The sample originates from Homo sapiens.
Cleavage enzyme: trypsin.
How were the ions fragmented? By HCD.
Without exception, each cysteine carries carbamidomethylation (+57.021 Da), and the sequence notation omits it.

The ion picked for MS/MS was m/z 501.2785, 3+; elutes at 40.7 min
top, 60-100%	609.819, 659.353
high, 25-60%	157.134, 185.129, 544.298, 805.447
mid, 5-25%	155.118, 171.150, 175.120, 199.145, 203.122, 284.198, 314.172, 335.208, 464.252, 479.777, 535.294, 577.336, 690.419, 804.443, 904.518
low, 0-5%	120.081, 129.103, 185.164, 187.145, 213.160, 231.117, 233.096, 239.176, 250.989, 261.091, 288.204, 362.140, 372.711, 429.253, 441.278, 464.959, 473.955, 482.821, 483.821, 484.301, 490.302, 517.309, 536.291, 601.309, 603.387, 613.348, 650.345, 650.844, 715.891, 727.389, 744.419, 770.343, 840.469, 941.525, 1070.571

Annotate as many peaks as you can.
  659.353 y11^2
  609.819 y10^2
  157.134 a2
  544.298 y9^2
  185.129 b2
  479.777 y8^2
  203.122 internal VM-CO
  175.120 y1
  284.198 b3
  535.294 y9-H2O^2
  727.389 y6-NH3
  650.844 y11-NH3^2
  231.117 internal VM
  429.253 y7^2
  601.309 y10-NH3^2
  185.164 internal LV-CO
  261.091 internal ME
  484.301 y4-NH3
  715.891 y12^2
  288.204 y2
  941.525 y8-NH3
  213.160 internal LV
  650.345 y11-H2O^2
  1070.571 y9-NH3
  744.419 y6
  840.469 y7-NH3
  613.348 y5-NH3
  233.096 internal ME-CO
  362.140 internal MET
  372.711 y6^2

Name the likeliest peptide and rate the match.
#1 ALVMETLNEGRLR | very strong